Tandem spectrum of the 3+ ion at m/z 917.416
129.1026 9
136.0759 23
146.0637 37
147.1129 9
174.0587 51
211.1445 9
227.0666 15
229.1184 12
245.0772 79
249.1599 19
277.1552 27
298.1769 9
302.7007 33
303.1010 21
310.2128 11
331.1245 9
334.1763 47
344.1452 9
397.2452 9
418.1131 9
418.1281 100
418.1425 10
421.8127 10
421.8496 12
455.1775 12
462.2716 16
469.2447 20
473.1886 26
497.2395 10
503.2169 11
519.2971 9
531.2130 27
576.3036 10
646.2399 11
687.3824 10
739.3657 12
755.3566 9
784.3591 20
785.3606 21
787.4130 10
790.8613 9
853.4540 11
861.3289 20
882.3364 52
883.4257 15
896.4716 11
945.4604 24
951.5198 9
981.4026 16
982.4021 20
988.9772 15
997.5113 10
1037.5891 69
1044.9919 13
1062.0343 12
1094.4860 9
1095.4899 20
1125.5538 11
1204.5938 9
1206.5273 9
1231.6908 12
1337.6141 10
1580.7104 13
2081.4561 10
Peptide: [Acetyl]-MEDLDQSPLVSSSDS[Phospho]PPRPQPAFK
Chance of being right: 90%
Theoretical neutral mass: 2749.2306 Da
Explained intensity: 48%
Backbone bonds with an ion: 13 of 23
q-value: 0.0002
Order not shown by the fragments: P8-V10, S11-D14, P16-R18, P19-Q20, P21-F23
Peak labels:
129.1026 9 y1-H2O
136.0759 23 ?
146.0637 37 a1
147.1129 9 y1
174.0587 51 b1
211.1445 9 ?
227.0666 15 ?
229.1184 12 ?
245.0772 79 ?
249.1599 19 ?
277.1552 27 y2-NH3
298.1769 9 int SPL
302.7007 33 ?
303.1010 21 b2
310.2128 11 int PLV
331.1245 9 int DQS
334.1763 47 ?
344.1452 9 int DLD
397.2452 9 int SPLV
418.1131 9 ?
418.1281 100 b3
418.1425 10 ?
421.8127 10 ?
421.8496 12 ?
455.1775 12 ?
462.2716 16 y4
469.2447 20 ?
473.1886 26 int EDLD
497.2395 10 ?
503.2169 11 a4
519.2971 9 y9++
531.2130 27 b4
576.3036 10 ?
646.2399 11 b5
687.3824 10 y6
739.3657 12 ?
755.3566 9 ?
784.3591 20 ?
785.3606 21 ?
787.4130 10 ?
790.8613 9 y14++
853.4540 11 ?
861.3289 20 b7
882.3364 52 ?
883.4257 15 ?
896.4716 11 y17-H3PO4++
945.4604 24 y17++
951.5198 9 ?
981.4026 16 ?
982.4021 20 ?
988.9772 15 y18++
997.5113 10 ?
1037.5891 69 y9
1044.9919 13 ?
1062.0343 12 ?
1094.4860 9 ?
1095.4899 20 ?
1125.5538 11 ?
1204.5938 9 y10
1206.5273 9 ?
1231.6908 12 ?
1337.6141 10 ?
1580.7104 13 y14
2081.4561 10 ?

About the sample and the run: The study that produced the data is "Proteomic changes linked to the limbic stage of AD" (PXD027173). Taxonomy: Homo sapiens. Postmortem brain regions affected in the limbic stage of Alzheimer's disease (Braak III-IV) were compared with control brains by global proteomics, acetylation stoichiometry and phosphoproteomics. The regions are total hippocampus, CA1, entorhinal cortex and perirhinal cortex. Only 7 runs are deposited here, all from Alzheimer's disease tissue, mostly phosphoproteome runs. Sample details: material: brain tissue, CA1 field of hippocampus; clinical group: Alzheimer's disease (Braak stage III-IV); extract: Fe(III)-IMAC phosphopeptide enrichment. Protease: trypsin. Instrument: Q Exactive HF (fragmentation by HCD).